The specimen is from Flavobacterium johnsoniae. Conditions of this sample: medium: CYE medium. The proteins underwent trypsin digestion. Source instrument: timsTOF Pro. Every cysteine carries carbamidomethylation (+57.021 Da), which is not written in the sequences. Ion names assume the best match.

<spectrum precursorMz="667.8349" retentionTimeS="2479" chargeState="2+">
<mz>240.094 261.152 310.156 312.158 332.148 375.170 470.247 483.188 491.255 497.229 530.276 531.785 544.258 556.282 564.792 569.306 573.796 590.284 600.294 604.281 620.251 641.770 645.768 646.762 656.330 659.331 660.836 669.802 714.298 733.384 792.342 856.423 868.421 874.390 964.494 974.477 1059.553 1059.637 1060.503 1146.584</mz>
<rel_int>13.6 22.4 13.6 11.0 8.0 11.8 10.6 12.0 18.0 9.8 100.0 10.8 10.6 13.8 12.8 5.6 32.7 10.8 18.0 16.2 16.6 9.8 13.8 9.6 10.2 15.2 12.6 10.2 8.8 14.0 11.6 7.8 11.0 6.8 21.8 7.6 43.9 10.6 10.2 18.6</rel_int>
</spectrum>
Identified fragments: 261.152 = y2, 491.255 = y4, 733.384 = y6, 1059.553 = y9, 530.276 = y9++, 1146.584 = y10, 573.796 = y10++, 375.170 = y3-NH3, 564.792 = y10-H2O++, 714.298 = b7-NH3, 659.331 = p-NH3++
Likeliest peptide: STSPTQEIVMNK
Conf.: fairly high
Mass error: +0.4 ppm
Explained intensity: 47%
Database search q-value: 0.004
From protein: Peptidase family M28 (SAMN05444388_103440, A0A1M5LFZ9)
Residues: 314-325
Observed mass: 1333.655 Da
Residues whose order the peaks leave open: S1-T2, P4-Q6, E7-I8, V9-M10, N11-K12